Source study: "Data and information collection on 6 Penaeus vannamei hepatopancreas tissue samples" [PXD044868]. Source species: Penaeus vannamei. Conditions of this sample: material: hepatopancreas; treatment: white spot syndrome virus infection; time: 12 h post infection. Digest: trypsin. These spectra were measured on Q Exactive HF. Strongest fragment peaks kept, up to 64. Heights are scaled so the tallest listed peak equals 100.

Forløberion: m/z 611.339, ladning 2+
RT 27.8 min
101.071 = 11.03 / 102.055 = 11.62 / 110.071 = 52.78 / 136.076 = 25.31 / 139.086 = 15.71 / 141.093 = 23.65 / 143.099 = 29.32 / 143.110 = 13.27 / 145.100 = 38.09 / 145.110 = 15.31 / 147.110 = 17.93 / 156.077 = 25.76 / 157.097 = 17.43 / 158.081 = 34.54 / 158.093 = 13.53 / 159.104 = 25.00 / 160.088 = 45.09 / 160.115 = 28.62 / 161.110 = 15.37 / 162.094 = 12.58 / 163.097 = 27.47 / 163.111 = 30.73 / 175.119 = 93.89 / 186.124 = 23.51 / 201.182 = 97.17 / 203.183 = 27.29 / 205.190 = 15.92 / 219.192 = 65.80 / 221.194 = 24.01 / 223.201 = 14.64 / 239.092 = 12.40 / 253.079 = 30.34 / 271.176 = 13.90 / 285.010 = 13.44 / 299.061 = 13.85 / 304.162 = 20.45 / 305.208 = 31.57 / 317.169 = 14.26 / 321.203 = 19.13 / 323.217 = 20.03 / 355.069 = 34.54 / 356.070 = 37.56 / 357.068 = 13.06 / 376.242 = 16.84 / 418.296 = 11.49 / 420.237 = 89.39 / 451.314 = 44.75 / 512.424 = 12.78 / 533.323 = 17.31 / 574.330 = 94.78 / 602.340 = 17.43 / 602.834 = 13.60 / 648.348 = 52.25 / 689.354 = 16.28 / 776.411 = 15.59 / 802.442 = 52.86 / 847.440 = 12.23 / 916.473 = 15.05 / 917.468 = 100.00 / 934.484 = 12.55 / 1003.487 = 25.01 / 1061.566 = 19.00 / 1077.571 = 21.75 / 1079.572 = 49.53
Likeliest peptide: [iTRAQ8plex]-DLDQASLR - very strong
Modified residues: an iTRAQ 8-plex tag on the N-terminus | Monoisotopic mass: 1220.6668 Da | Intensity explained: 34% | Source protein: Talin-1 (C7M84_017128, A0A423SL60) | Location: 1391-1398 | Protein's organism: Penaeus vannamei | Neutral mass: 1220.663 Da | Residues whose order the peaks leave open: none
Peak annotations:
m/z 175.119: y1
m/z 574.330: y5
m/z 689.354: y6
m/z 802.442: y7
m/z 420.237: b1
m/z 533.323: b2
m/z 648.348: b3
m/z 776.411: b4
m/z 847.440: b5
m/z 934.484: b6
m/z 158.093: y1-NH3
m/z 271.176: y2-NH3
m/z 916.473: b6-H2O
m/z 917.468: b6-NH3
m/z 602.340: prec-H2O(2+)
m/z 602.834: prec-NH3(2+)
m/z 101.071: imm. Q